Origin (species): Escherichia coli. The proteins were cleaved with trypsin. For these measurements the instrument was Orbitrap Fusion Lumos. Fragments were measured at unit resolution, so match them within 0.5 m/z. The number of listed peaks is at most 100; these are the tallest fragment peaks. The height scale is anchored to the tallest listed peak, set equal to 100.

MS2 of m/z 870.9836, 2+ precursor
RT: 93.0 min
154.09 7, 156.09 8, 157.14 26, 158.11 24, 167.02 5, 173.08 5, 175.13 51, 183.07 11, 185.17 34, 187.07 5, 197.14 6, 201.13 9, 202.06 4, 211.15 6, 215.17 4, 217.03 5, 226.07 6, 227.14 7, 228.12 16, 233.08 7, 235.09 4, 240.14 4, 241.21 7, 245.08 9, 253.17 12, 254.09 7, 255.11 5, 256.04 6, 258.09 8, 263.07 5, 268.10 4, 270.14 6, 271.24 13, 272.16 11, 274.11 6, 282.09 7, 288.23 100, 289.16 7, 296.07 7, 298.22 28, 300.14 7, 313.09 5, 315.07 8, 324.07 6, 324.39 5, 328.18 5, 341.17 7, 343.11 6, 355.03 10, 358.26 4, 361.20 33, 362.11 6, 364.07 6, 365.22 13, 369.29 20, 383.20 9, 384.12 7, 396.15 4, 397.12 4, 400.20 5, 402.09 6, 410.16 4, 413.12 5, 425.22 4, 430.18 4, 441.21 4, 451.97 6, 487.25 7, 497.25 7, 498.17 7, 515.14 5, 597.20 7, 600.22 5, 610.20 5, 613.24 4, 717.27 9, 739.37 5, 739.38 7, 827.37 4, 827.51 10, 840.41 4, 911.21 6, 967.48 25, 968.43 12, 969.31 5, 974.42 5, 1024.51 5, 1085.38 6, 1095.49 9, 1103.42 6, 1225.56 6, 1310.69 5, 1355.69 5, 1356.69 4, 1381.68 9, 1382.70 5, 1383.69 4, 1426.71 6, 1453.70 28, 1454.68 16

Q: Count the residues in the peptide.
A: Length: 15 residues.

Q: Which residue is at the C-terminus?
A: Arginine (R)

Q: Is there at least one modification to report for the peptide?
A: No modifications to list.

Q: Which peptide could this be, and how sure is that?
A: LAIALREQESNLDLR
How sure: 99%

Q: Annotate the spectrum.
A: y2 (288.23) | y1 (175.13) | b2 (185.17) | b3 (298.22) | b13 (1453.70) | a2 or y1-H2O (157.14) | b4 (369.29) | b13 13C (1454.68) | y2-NH3 (271.24) | y6 (717.27) | a4 (341.17) | y12-NH3 (1426.71) | y11-NH3 (1355.69) | y8 (974.42) | b9 (1024.51) | y11-NH3 13C (1356.69)

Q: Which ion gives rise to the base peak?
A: That peak, m/z 288.23, is y2: the last 2 residues (LR), charge 1+.